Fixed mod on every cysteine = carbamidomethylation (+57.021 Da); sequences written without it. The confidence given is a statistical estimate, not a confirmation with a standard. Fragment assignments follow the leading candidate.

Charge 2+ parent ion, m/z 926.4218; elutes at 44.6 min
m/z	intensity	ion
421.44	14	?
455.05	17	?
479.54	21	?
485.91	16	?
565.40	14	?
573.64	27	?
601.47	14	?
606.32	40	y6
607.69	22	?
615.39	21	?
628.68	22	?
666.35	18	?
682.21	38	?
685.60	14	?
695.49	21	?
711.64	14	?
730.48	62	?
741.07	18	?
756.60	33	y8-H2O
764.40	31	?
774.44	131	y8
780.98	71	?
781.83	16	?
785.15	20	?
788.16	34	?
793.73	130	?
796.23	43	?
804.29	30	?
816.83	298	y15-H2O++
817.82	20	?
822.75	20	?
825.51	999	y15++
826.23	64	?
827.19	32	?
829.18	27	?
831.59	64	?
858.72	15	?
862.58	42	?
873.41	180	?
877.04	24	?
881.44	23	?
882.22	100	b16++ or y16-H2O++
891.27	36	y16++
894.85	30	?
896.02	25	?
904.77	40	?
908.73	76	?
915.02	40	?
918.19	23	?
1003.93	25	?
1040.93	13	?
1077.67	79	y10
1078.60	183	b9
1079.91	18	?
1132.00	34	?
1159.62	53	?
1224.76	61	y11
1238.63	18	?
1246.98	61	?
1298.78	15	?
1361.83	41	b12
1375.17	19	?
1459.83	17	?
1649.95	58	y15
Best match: AMPNTLM(+15.99)FRPADGNETA (high)
PTMs: oxidation on M7; Monoisotopic mass: 1850.8291 Da; Precursor error: -0.0 ppm; Intensity explained: 54%; Precursor neutral mass: 1850.829 Da; Cleavage: one end was not made by the enzyme; Order not shown by the fragments: P3-L6, F8-R9, P10-A11, G13-A17

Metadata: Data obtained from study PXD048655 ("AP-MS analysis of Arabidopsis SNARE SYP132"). organism=Arabidopsis thaliana. Conditions of this sample: material: plasma membrane fraction, GFP-trap co-immunoprecipitate. Proteins were cut into peptides with trypsin. How were the spectra acquired? On LTQ Orbitrap Elite, using CID. Low-resolution MS/MS; allow 0.5 m/z on fragment masses.